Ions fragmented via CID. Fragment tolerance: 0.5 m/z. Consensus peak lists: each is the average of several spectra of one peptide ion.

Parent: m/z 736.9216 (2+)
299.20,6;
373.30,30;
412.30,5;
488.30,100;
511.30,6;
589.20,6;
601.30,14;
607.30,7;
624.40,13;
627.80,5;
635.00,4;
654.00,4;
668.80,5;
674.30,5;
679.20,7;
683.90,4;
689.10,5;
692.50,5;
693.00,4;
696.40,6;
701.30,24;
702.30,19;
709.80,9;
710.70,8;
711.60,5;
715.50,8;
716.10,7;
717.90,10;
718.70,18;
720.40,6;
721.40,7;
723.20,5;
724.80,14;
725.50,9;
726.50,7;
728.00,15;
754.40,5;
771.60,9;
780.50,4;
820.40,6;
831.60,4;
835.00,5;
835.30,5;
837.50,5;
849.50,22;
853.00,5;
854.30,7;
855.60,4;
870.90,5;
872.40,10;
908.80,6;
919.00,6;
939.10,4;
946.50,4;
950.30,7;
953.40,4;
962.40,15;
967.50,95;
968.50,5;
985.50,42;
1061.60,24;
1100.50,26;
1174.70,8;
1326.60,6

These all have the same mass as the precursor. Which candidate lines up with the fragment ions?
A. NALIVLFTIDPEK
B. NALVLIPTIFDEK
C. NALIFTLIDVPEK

A
For the b and y ions, the match counts are 17 for A, 8 for B and 7 for C.

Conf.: high, 99%
Matched peaks: 299.20 = b_3, 373.30 = y_3, 412.30 = b_4, 488.30 = y_4, 511.30 = b_5, 601.30 = y_5, 607.30 = b_6-NH3, 624.40 = b_6, 728.00 = precursor-H2O++, 754.40 = b_7-NH3, 771.60 = b_7, 849.50 = y_7, 855.60 = b_8-NH3, 872.40 = b_8, 962.40 = y_8, 967.50 = b_9-H2O, 985.50 = b_9, 1061.60 = y_9, 1100.50 = b_10, 1174.70 = y_10, 1326.60 = b_12